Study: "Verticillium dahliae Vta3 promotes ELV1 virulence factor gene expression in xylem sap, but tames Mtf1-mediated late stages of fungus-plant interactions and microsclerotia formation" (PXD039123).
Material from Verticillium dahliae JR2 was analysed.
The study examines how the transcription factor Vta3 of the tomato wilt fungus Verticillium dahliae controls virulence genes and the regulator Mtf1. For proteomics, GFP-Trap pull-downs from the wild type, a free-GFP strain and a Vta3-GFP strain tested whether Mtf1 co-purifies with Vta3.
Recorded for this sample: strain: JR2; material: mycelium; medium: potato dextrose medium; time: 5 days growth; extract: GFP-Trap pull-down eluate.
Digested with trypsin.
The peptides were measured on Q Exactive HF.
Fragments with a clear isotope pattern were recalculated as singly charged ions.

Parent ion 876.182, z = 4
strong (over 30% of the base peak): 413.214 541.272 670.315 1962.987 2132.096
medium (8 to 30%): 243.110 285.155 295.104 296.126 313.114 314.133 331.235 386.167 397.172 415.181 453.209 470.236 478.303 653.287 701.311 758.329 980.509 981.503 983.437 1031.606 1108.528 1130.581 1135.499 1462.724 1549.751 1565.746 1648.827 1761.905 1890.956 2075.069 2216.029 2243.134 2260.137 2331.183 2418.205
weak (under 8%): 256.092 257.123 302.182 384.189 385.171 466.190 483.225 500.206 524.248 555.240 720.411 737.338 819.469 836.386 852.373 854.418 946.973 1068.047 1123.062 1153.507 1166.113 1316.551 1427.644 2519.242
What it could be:
1. (cam)-INQGAEPSETSAQGIAEIVSGDRDAEVNQFLAK (moderate, 75%)
Neutral mass: 3500.699 Da
What each peak is: 243.110 internal NQ; 257.123 internal QGA; 285.155 b2; 296.126 internal EPS-H2O; 314.133 internal EPS; 331.235 y3; 385.171 internal AEPS; 386.167 internal QGAE; 413.214 b3; 415.181 internal PSET; 453.209 b4-NH3; 470.236 b4; 478.303 y4; 524.248 b5-NH3; 541.272 b5; 653.287 b6-NH3; 670.315 b6; 720.411 y6; 819.469 y7; 836.386 b8-H2O; 981.503 y18++; 983.437 b9; 1130.581 y21++; 1153.507 b11-H2O; 1166.113 y22++; 1427.644 b14; 1462.724 y13; 1549.751 y14; 1648.827 y15; 1761.905 y16; 1890.956 y17; 2075.069 y19; 2132.096 y20; 2243.134 y21-NH3; 2260.137 y21; 2331.183 y22; 2418.205 y23; 2519.242 y24